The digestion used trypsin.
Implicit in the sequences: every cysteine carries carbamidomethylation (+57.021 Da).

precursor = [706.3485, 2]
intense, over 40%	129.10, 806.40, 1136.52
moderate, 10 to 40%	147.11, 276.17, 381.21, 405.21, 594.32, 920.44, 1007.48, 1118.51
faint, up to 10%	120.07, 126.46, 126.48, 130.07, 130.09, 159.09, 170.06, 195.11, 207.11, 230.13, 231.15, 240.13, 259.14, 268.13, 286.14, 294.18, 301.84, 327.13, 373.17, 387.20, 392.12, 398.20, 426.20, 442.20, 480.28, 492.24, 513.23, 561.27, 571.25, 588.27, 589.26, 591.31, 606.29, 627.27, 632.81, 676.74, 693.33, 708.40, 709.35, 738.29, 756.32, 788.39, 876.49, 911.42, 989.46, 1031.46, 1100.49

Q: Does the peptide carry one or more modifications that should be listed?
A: The answer is no.

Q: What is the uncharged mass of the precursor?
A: In daltons, 1410.682, from (m/z − 1.00728) × 2.

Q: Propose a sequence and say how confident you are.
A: FKESNPDNVSFK
Match confidence: 99%

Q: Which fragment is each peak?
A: 147.11 y1; 294.18 y2; 381.21 y3; 480.28 y4; 594.32 y5; 709.35 y6; 806.40 y7; 920.44 y8; 1007.48 y9; 1136.52 y10; 632.81 y11++; 276.17 b2; 405.21 b3; 492.24 b4; 606.29 b5; 1031.46 b9; 1118.51 b10; 129.10 y1-H2O; 130.09 y1-NH3; 788.39 y7-H2O; 989.46 y9-H2O; 259.14 b2-NH3; 387.20 b3-H2O; 588.27 b5-H2O; 589.26 b5-NH3; 1100.49 b10-H2O; 327.13 int(NPD); 426.20 int(PDNV); 513.23 int(PDNVS)

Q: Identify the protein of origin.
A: HMA domain-containing protein (SMACR_08246, A0A8S8ZQ87), residues 30 to 41.

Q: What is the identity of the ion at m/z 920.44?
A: What appears at m/z 920.44 is y8, namely the last 8 residues (NPDNVSFK), charge 1+.

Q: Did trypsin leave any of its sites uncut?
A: 1 left uncut: after K2.

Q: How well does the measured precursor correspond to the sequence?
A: We calculate m/z 706.3462, so the error is +3.2 ppm.